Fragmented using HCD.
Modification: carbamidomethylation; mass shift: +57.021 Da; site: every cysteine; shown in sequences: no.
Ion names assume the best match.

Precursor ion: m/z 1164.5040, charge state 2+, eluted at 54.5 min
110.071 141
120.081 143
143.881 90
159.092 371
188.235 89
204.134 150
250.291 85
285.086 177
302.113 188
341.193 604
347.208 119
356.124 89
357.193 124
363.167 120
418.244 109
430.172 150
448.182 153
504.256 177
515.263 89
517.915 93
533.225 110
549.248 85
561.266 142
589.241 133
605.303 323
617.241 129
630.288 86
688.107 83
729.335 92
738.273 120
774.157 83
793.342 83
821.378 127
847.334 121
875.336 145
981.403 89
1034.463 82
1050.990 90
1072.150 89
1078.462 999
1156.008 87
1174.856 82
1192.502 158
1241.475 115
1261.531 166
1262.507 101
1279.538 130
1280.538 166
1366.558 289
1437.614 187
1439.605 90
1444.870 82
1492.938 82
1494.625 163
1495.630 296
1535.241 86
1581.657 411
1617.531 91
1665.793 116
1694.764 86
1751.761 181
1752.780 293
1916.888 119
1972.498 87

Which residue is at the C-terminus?
K = lysine.

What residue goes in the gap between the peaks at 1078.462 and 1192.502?
The peaks are 114.040 apart, matching asparagine (N) with residue mass 114.043.

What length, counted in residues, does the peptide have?
22 residues in total.

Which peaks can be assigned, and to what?
y2 at 204.134, y3 at 341.193, y4 at 504.256, y5 at 605.303, y7 at 821.378, y8 at 981.403, y9 at 1078.462, y10 at 1192.502, y11 at 1279.538, y12 at 1366.558, y13 at 1437.614, y14 at 1494.625, y15 at 1581.657, y17 at 1751.761, b2 at 302.113, b4 at 430.172, y11-18 at 1261.531, y11-17 at 1262.507, b7-18 at 729.335, internal PCSETY at 738.273, imm. H at 110.071, imm. F at 120.081, imm. W at 159.092, y11 iso1 at 1280.538

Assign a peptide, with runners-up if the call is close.
WDAGFGLSGASSNPCSETYHGK 99%